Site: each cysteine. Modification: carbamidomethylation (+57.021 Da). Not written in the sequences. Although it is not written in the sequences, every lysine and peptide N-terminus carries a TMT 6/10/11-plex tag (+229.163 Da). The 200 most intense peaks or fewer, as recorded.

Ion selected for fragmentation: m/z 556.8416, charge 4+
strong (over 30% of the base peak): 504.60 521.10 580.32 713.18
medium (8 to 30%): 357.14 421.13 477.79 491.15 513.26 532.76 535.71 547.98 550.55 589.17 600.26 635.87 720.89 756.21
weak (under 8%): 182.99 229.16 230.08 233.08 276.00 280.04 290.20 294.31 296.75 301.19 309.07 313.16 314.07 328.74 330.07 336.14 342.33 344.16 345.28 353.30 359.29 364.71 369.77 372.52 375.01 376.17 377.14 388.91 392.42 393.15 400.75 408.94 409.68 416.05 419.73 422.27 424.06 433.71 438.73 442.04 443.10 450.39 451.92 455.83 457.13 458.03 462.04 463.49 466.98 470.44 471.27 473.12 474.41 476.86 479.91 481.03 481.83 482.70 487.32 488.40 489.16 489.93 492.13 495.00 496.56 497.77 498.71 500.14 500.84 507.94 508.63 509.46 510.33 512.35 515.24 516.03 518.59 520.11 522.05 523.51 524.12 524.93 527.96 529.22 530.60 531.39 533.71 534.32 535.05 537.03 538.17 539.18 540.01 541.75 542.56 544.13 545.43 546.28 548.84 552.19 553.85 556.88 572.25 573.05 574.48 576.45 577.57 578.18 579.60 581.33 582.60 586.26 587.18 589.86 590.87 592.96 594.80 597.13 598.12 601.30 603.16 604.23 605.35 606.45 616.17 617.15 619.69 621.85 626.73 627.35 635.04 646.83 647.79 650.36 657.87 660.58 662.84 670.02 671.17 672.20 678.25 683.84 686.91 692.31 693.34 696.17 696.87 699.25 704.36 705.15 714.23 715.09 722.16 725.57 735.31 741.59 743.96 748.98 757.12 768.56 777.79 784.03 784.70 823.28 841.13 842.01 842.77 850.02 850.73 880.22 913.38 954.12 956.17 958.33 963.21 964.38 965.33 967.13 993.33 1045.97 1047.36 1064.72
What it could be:
- QLEALGLAEKPQLVTR	0.99
Modified residues: only the fixed ones | Bond coverage: 7 of 15 | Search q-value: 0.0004 | Protein match: Synaptojanin-1 (Synj1, Q8CHC4) | Taxon: Mus musculus | Precursor neutral mass: 2223.337 Da
Peak annotations: {"713.18": "y6", "535.71": "y7(2+)", "635.87": "y9(2+)", "692.31": "y10(2+)", "720.89": "y11(2+)", "671.17": "b4", "841.13": "b6", "421.13": "b6(2+)", "477.79": "b7(2+)", "513.26": "b8(2+)", "577.57": "b9(2+)", "357.14": "y6(2+) or y3-H2O", "600.26": "b3 or y8(2+)", "756.21": "b10(2+) or a5", "672.20": "b4 isotope", "714.23": "y6 isotope", "842.01": "b6 isotope"}

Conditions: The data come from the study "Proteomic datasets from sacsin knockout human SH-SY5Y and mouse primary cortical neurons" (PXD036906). The specimen is from Mus musculus. Peptides were generated by digestion with trypsin. Precursor fragmentation: CID. Fragment masses are of low resolution, good to about 0.5 m/z.